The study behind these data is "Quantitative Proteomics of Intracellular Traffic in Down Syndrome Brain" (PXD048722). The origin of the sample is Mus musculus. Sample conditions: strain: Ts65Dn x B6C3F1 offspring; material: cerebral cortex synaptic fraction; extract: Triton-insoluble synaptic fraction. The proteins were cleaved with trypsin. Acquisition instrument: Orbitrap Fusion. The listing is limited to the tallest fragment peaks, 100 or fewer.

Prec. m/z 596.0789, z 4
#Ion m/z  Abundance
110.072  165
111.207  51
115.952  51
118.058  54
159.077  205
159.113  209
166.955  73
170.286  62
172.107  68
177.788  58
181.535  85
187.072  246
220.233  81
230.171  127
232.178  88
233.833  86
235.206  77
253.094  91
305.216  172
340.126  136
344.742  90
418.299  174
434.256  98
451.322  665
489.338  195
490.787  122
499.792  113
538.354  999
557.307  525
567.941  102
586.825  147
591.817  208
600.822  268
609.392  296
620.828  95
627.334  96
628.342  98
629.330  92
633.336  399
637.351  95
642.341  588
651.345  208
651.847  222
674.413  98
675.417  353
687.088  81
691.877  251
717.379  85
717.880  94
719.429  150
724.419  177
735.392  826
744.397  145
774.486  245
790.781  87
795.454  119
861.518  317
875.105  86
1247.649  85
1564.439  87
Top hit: (tmtpro)-LAWVSHDSTVSVADASK(tmtpro) (confident, 99%)
Modified residues: a TMTpro tag on the N-terminus and a TMTpro tag on K17 | Formula: C93[13C]14H171N23[15N]4O33 | Theoretical neutral mass: 2380.2884 Da | Matched intensity: 69% | Backbone bonds with an ion: 15 of 16 | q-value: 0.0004 | Protein's organism: Mus musculus | Neutral mass: 2380.286 Da | Order not shown by the fragments: V10-S11
Assigned peaks: 110.072 is imm(H), 159.077 is int AS, 187.072 is int AD, 253.094 is int HD, 305.216 is intact tag, 340.126 is int SHD, 418.299 is b1, 451.322 is y1, 489.338 is b2, 490.787 is b6-H2O 2+, 499.792 is b6 2+, 538.354 is y2, 557.307 is b7 2+, 600.822 is b8 2+, 609.392 is y3, 642.341 is b9-H2O 2+, 651.345 is b9 2+, 651.847 is b9 2+ iso1, 675.417 is b3, 691.877 is b10-H2O 2+, 724.419 is y4, 735.392 is b11-H2O 2+, 744.397 is b11 2+, 774.486 is b4, 795.454 is y5, 861.518 is b5